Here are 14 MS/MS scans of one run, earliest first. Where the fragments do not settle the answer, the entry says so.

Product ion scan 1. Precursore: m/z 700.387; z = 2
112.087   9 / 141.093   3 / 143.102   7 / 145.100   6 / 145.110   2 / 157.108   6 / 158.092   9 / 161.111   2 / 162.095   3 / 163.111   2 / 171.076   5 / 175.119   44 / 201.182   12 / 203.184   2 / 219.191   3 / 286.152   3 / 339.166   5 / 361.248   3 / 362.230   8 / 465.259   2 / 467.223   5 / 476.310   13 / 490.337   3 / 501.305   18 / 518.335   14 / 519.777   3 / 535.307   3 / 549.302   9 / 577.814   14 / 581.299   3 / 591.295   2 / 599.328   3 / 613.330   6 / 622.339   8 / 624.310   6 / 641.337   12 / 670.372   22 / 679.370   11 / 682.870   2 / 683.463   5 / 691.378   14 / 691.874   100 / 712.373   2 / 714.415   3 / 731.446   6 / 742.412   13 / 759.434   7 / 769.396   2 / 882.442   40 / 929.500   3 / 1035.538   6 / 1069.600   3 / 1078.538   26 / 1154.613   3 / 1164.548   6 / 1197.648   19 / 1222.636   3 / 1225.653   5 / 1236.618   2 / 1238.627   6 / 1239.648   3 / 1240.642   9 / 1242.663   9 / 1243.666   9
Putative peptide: (+304.21)-GRP(+15.99)GAP(+15.99)GPAGAR (0.75)
Fragment ions: 691.874 [p-NH3^2+], 175.119 [y1], 882.442 [y10], 501.305 [b2-NH3], 691.378 [p-H2O^2+], 518.335 [b2], 577.814 [b10^2+], 742.412 [b5-NH3], 641.337 [y7], 549.302 [b9^2+], 112.087 [imm(R-NH3)], 158.092 [y1-NH3], 362.230 [b1], 759.434 [b5], 157.108 [y1-H2O], 624.310 [y7-NH3], 731.446 [a5], 613.330 [b11^2+], 171.076 [P(+15.99)G internal], 339.166 [AP(+15.99)GP internal], 467.223 [P(+15.99)GPAGA internal], 1225.653 [b11], 286.152 [y3-NH3], 490.337 [a2], 1154.613 [b10], 929.500 [b7], 519.777 [y11^2+], 465.259 [b7^2+], 769.396 [y9], 712.373 [y8]

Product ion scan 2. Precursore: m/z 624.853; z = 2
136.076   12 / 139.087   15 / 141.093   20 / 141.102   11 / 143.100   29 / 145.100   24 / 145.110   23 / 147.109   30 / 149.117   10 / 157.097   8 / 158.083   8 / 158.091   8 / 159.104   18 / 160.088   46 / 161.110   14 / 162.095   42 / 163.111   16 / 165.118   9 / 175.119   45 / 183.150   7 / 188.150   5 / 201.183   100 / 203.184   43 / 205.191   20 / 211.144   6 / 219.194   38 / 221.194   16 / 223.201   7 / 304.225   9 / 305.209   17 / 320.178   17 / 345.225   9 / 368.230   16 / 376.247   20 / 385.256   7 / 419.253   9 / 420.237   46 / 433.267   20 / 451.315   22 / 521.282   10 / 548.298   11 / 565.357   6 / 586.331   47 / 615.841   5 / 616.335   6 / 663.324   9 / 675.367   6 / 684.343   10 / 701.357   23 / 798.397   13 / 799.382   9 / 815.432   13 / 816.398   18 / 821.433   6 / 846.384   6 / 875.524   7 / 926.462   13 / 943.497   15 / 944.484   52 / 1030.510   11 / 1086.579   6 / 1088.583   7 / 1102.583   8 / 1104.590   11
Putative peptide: no confident match

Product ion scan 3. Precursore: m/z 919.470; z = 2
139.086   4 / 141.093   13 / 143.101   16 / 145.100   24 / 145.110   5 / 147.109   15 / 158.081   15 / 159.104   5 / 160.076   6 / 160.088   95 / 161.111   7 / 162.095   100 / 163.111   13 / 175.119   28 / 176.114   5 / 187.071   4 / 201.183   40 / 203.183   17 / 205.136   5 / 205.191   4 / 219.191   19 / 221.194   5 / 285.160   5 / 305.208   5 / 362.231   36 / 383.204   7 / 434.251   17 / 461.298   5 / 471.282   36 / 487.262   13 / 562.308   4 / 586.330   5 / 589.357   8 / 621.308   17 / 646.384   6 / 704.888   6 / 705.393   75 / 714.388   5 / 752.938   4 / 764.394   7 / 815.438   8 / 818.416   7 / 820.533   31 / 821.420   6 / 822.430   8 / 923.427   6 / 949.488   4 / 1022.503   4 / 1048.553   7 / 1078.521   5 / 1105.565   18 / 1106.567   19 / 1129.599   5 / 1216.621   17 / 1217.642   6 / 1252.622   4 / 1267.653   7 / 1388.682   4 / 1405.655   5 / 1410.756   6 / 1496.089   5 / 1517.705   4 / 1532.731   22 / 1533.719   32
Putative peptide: (+304.21)-GSGDSSQVTQVSPQR as its M+1 isotope (0.99)
Fragment ions: 362.231 [b1], 175.119 [y1], 1216.621 [y11], 621.308 [b4], 487.262 [y4], 815.438 [y7], 383.204 [y3-NH3], 923.427 [b7], 586.330 [y5], 714.388 [y6], 1129.599 [y10], 1388.682 [y13], 1022.503 [b8]

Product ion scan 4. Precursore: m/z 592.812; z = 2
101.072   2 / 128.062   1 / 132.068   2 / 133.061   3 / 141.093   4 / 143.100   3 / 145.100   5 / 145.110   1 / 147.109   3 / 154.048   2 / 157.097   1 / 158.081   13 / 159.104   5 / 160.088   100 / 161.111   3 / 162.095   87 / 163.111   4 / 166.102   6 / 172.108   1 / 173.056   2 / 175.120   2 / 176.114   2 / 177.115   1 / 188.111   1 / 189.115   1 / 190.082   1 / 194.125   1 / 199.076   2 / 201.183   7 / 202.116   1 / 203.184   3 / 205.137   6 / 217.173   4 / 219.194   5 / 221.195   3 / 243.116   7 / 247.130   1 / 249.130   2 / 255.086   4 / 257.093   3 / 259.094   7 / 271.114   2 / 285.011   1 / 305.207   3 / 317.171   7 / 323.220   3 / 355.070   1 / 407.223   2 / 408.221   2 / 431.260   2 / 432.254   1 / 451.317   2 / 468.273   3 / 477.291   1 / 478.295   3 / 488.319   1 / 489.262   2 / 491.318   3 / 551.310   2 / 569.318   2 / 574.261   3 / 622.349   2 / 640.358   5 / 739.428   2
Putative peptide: (+304.21)-YTAVQQGN (0.70)
Fragment ions: 640.358 [b3], 133.061 [y1], 468.273 [b1], 101.072 [imm(Q)], 551.310 [b2-H2O], 173.056 [y2-NH3], 739.428 [b4], 622.349 [b3-H2O], 569.318 [b2], 190.082 [y2]

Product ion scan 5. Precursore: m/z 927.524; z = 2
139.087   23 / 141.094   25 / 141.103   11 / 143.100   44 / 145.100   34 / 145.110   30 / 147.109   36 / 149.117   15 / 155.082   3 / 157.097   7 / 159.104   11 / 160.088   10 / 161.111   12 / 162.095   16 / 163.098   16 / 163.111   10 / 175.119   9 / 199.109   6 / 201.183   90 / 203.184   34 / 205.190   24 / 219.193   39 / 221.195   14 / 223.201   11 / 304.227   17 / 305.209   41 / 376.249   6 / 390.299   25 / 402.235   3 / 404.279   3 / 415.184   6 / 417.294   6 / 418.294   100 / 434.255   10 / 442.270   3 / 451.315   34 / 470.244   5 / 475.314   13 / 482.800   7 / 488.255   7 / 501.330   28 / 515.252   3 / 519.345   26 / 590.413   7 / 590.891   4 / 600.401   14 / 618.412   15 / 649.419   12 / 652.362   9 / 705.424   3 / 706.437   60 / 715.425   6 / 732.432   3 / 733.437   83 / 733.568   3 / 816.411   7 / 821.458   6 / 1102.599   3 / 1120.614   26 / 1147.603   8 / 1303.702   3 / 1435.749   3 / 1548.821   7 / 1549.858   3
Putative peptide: (+304.21)-ITVDPTTDGPTK(+304.21) as its M+1 isotope (0.99)
Fragment ions: 418.294 [b1], 733.437 [b4], 706.437 [y4], 305.209 [whole tag], 451.315 [y1], 501.330 [b2-H2O], 519.345 [b2], 1120.614 [y8], 390.299 [a1], 618.412 [b3], 600.401 [b3-H2O], 649.419 [y3], 1147.603 [b8], 590.413 [a3], 821.458 [y5], 415.184 [DPTT internal], 715.425 [b4-H2O], 1435.749 [y11], 1102.599 [y8-H2O]

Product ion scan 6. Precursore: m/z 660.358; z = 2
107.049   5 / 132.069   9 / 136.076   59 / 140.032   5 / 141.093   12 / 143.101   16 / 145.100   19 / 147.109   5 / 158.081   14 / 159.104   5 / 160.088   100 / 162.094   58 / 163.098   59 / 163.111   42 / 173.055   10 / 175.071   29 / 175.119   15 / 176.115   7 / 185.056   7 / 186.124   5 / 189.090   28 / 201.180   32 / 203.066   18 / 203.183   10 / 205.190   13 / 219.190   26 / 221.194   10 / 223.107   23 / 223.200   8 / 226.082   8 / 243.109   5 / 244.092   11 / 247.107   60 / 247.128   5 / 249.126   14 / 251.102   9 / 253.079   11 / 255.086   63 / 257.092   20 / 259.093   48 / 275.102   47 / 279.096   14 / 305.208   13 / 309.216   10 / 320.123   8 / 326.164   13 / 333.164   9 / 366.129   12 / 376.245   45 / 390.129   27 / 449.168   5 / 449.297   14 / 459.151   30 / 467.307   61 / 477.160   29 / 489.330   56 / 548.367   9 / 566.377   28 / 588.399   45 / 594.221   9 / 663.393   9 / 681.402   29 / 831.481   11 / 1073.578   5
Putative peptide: (+304.21)-AIVAGDQNVE (0.50)
Fragment ions: 489.330 [b2], 376.245 [b1], 588.399 [b3], 305.208 [whole tag], 831.481 [b6], 247.128 [y2], 1073.578 [b8]

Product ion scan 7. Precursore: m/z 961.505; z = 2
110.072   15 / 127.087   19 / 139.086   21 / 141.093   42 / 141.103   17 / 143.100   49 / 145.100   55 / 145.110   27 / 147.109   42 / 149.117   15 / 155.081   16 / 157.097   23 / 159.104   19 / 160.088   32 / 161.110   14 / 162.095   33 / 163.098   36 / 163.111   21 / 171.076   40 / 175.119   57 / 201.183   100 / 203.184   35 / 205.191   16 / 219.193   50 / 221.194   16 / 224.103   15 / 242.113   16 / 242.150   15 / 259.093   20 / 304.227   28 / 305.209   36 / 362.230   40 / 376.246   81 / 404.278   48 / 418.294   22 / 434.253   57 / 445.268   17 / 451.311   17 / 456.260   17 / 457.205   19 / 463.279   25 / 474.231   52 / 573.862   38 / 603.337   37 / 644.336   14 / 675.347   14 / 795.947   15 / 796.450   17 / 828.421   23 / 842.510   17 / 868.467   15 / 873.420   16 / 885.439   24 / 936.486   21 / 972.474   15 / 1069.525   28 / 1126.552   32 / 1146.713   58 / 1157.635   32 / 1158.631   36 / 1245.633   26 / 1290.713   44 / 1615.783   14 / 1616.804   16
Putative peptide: (+304.21)-ASPDGLC(+57.02)QVSLQQGR as its M+2 isotope (0.45)
Fragment ions: 376.246 [b1], 175.119 [y1], 1245.633 [y11], 463.279 [b2], 445.268 [b2-H2O]

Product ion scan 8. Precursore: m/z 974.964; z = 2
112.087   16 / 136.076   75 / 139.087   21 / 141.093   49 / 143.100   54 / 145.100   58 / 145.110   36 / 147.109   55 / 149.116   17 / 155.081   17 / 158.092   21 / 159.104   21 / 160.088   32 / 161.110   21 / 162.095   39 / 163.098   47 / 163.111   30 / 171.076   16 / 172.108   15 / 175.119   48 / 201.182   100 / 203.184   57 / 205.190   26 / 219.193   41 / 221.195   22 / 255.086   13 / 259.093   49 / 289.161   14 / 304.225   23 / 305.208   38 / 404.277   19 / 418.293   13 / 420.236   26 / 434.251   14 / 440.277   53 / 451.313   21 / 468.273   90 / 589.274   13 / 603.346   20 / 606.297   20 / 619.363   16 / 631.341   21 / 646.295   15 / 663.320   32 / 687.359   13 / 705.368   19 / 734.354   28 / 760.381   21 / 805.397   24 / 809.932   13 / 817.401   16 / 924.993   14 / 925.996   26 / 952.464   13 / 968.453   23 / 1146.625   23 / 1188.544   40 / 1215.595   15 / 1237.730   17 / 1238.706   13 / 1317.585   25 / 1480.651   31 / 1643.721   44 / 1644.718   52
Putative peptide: (+304.21)-YYEGYYAAGPGYGGR as its M+1 isotope (0.99)
Fragment ions: 468.273 [b1], 136.076 [imm(Y)], 440.277 [a1], 175.119 [y1], 1188.544 [y12], 663.320 [y7], 1480.651 [y14], 734.354 [y8], 1317.585 [y13], 805.397 [y9], 968.453 [y10], 158.092 [y1-NH3], 631.341 [b2], 760.381 [b3], 606.297 [y6], 603.346 [a2], 817.401 [b4], 112.087 [imm(R-NH3)], 646.295 [y7-NH3], 289.161 [y3], 589.274 [y6-NH3]

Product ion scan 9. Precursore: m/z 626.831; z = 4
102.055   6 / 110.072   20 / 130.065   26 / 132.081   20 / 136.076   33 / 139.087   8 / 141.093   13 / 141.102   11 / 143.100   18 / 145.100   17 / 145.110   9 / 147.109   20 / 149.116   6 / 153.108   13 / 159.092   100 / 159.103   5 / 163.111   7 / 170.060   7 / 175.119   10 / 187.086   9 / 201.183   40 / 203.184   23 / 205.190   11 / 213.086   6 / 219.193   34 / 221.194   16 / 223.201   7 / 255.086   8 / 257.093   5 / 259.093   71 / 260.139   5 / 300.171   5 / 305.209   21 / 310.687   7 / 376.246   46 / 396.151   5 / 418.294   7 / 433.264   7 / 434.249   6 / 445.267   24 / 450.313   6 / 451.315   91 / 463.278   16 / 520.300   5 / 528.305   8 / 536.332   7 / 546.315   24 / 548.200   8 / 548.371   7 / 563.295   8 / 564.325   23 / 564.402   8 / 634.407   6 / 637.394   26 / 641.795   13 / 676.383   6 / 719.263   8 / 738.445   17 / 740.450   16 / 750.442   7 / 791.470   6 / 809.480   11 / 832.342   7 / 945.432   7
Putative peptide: (+304.21)-ASTPN(+0.98)GYDNGIIWATWK(+304.21) as its M+1 isotope (0.45) or (+304.21)-ASTPNGYDN(+0.98)GIIWATWK(+304.21) as its M+1 isotope (0.40)
Fragment ions, assuming the first: 159.092 [imm(W)], 451.315 [y1], 376.246 [b1], 136.076 [imm(Y)], 637.394 [y2], 445.267 [b2-H2O], 546.315 [b3-H2O], 564.325 [b3], 305.209 [whole tag], 738.445 [y3], 463.278 [b2], 809.480 [y4], 536.332 [a3], 310.687 [y2-NH3^2+], 213.086 [PN(+0.98) internal], 791.470 [y4-H2O]

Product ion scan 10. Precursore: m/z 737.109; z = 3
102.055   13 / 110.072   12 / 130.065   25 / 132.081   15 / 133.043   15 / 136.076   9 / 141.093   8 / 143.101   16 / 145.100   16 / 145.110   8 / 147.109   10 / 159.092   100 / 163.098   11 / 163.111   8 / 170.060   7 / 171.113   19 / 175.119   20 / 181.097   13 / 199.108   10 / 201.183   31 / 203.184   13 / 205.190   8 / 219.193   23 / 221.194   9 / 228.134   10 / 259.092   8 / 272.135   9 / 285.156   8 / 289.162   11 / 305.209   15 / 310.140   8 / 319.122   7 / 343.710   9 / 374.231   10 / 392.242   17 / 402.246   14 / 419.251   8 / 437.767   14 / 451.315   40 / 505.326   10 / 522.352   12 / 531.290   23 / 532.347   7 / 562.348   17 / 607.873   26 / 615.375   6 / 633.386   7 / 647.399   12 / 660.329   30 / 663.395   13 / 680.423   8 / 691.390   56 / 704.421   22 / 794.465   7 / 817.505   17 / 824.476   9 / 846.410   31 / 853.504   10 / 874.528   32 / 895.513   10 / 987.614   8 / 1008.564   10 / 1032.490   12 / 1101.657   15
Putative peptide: (+304.21)-NLTALGLNLVASGGTAK(+304.21) as its M+1 isotope (0.99)
Fragment ions: 451.315 [y1], 874.528 [b6], 704.421 [b4], 817.505 [b5], 305.209 [whole tag], 1101.657 [b8], 663.395 [y4-NH3], 522.352 [y2], 895.513 [y7], 505.326 [y2-NH3], 824.476 [y6], 680.423 [y4], 419.251 [b1], 987.614 [b7], 285.156 [GLN internal], 633.386 [b3], 615.375 [b3-H2O]

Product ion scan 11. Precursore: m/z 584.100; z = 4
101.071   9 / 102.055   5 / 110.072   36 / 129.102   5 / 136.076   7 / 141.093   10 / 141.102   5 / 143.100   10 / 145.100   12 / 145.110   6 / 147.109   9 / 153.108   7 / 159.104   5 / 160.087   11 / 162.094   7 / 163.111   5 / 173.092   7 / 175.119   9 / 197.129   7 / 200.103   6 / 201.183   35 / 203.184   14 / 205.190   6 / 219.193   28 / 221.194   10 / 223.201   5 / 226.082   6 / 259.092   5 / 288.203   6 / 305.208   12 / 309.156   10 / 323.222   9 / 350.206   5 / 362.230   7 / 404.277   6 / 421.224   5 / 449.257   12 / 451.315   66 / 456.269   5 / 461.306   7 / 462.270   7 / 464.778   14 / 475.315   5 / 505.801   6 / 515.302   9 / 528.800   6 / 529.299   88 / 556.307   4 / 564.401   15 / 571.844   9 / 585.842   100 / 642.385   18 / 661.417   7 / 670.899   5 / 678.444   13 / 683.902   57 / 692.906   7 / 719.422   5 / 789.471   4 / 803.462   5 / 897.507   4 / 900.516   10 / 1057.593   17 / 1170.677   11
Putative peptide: (+304.21)-RPQLEELITAAQNLK(+304.21) as its M+1 isotope (0.99)
Fragment ions: 585.842 [b7^2+], 529.299 [b6^2+], 451.315 [y1], 683.902 [b9-H2O^2+], 642.385 [b8^2+], 1057.593 [b6], 564.401 [y2], 464.778 [b5^2+], 678.444 [y3], 1170.677 [b7], 101.071 [imm(Q)], 692.906 [b9^2+], 661.417 [y3-NH3], 173.092 [TA internal], 200.103 [AQ internal], 456.269 [b5-NH3^2+], 259.092 [EE internal], 719.422 [b10-H2O^2+], 102.055 [imm(E)], 789.471 [y4-NH3]

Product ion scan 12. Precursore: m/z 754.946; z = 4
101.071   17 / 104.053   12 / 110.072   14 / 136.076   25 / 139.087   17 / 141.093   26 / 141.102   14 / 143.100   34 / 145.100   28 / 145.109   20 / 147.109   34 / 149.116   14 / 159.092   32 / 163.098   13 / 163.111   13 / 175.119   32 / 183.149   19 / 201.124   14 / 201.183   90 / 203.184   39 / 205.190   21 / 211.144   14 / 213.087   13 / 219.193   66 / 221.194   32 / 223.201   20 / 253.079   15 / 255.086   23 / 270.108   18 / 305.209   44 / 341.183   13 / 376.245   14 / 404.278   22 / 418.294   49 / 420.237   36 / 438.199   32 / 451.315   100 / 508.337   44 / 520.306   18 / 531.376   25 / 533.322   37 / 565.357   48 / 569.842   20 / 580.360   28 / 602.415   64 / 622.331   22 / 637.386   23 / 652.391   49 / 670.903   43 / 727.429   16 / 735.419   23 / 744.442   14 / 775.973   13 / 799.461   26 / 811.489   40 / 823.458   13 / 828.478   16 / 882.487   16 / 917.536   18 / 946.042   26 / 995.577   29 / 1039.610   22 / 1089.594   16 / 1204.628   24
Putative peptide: (+304.21)-LDVEFK(+304.21)PLAPDGVLLFSGGK(+304.21) as its M+2 isotope (0.99)
Fragment ions: 451.315 [y1], 652.391 [y4], 418.294 [b1], 565.357 [y3], 508.337 [y2], 305.209 [whole tag], 670.903 [b6^2+], 811.489 [b9^2+], 533.322 [b2], 995.577 [b13^2+], 946.042 [b12^2+], 799.461 [y5], 270.108 [PDG internal], 917.536 [b11^2+], 775.973 [b8^2+]

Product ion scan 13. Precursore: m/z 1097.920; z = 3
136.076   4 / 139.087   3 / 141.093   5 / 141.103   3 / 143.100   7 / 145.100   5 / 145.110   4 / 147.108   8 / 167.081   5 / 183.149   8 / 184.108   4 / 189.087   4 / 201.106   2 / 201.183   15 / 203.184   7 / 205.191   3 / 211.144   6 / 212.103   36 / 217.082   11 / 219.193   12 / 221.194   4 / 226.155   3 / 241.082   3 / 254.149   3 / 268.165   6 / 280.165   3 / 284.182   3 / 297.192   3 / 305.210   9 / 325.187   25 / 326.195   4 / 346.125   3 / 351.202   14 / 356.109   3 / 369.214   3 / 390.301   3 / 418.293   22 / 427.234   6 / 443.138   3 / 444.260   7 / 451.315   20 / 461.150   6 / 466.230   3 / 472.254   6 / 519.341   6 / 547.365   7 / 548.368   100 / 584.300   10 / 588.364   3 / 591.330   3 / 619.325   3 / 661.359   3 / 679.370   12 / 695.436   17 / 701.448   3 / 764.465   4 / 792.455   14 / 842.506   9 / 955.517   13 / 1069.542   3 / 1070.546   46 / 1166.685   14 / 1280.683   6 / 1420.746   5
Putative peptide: (+304.21)-ITC(+57.02)IYDPLGTISEEDLPNLFFPK(+304.21) as its M+1 isotope (0.99)
Fragment ions: 548.368 [y2], 1070.546 [b6], 212.103 [PN internal], 325.187 [LPN internal], 418.293 [b1], 451.315 [y1], 695.436 [y3], 1166.685 [y7], 792.455 [b4], 955.517 [b5], 679.370 [b3], 217.082 [SE internal], 842.506 [y4], 305.210 [whole tag], 183.149 [PL-CO internal], 1280.683 [b8], 461.150 [SEED internal], 519.341 [b2], 472.254 [PNLF internal], 211.144 [PL internal], 268.165 [PLG internal], 1420.746 [b10-H2O], 189.087 [SE-CO internal], 764.465 [a4], 136.076 [imm(Y)], 184.108 [PN-CO internal], 369.214 [PLGT internal], 390.301 [a1], 346.125 [SEE internal], 619.325 [PNLFF internal], 661.359 [b3-H2O]

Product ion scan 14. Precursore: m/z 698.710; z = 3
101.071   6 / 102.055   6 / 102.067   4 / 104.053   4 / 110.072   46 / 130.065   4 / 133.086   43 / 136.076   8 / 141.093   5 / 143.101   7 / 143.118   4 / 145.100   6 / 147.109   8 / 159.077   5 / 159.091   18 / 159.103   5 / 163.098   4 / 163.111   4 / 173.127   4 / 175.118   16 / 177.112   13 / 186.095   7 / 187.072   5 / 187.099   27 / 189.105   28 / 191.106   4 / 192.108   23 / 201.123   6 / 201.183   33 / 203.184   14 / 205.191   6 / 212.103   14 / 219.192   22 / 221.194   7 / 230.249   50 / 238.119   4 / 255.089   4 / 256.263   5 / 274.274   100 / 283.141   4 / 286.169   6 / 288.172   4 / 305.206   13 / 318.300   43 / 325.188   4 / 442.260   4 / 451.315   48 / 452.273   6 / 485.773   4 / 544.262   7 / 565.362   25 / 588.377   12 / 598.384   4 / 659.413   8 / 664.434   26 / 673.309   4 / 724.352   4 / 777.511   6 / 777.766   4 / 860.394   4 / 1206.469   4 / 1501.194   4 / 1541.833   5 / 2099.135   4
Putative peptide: (+304.21)-FLVLATDGLWETMHR as its M+1 isotope (0.65)
Fragment ions: 110.072 [imm(H)], 664.434 [b3], 565.362 [b2], 159.091 [imm(W)], 175.118 [y1], 544.262 [y4], 452.273 [b1], 102.055 [imm(E)], 777.511 [b4], 673.309 [y5], 104.053 [imm(M)]

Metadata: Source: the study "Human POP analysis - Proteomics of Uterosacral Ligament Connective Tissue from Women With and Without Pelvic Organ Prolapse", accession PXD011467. This sample is of Homo sapiens origin. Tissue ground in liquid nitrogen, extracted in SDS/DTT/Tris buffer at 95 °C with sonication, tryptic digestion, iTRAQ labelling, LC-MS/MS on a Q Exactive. Conditions of this sample: material: uterosacral ligament connective tissue. Proteins were digested with trypsin. Instrument of acquisition: Q Exactive.